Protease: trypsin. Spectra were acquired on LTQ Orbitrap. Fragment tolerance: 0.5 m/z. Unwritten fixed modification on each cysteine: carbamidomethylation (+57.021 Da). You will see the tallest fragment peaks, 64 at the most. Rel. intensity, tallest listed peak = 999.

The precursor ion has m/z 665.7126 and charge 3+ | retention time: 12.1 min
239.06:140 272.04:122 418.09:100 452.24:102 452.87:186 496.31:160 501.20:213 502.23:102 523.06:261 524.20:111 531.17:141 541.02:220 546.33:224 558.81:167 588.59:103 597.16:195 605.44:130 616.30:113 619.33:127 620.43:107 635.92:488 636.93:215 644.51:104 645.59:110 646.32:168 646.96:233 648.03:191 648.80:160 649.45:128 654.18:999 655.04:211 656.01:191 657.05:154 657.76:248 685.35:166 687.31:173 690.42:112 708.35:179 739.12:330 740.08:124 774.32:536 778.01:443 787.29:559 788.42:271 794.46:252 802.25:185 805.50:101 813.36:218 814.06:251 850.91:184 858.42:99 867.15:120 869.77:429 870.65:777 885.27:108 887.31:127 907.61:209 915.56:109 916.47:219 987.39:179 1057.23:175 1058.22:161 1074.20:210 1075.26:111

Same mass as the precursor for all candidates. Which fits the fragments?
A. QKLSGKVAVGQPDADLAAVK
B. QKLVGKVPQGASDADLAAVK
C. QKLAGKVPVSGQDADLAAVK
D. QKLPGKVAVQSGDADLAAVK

C, sequence QKLAGKVPVSGQDADLAAVK. b and y ions matched: 9 for A, 11 for B, 14 for C and 11 for D.

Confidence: 0.99
Identified fragments: 501.20 y5 | 616.30 y6 | 687.31 y7 | 802.25 y8 | 987.39 y10 | 635.92 y13²⁺ | 685.35 y14²⁺ | 778.01 y16²⁺ | 813.36 y17²⁺ | 869.77 y18²⁺ | 690.42 b14²⁺ | 239.06 b2-H2O | 805.50 b8-NH3 | 739.12 b15-H2O²⁺